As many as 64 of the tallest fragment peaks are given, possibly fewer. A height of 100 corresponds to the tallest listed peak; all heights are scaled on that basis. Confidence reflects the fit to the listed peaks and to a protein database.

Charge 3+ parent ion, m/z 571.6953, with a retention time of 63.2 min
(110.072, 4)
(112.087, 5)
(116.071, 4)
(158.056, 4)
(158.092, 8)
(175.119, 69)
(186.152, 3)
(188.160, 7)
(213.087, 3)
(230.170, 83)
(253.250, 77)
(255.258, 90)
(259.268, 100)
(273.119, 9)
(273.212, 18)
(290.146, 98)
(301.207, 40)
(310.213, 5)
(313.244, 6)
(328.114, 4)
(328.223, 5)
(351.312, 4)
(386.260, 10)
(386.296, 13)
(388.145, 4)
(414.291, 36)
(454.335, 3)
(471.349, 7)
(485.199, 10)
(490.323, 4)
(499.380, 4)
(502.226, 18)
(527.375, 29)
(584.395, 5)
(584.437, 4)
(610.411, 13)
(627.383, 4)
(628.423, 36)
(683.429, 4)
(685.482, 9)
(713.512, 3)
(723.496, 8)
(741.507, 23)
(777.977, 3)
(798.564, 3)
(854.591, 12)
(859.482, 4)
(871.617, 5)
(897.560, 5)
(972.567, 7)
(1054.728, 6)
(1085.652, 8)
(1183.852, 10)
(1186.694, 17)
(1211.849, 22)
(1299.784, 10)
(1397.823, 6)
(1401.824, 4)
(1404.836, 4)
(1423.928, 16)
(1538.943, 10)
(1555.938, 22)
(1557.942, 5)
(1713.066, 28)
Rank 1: no confident match

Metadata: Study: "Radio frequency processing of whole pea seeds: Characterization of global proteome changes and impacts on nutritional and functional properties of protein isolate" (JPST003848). Organism of origin: Lathyrus oleraceus subsp. oleraceus. Recorded for this sample: material: seed protein isolate. Digestion was done with trypsin. Mass spectrometer: Q Exactive.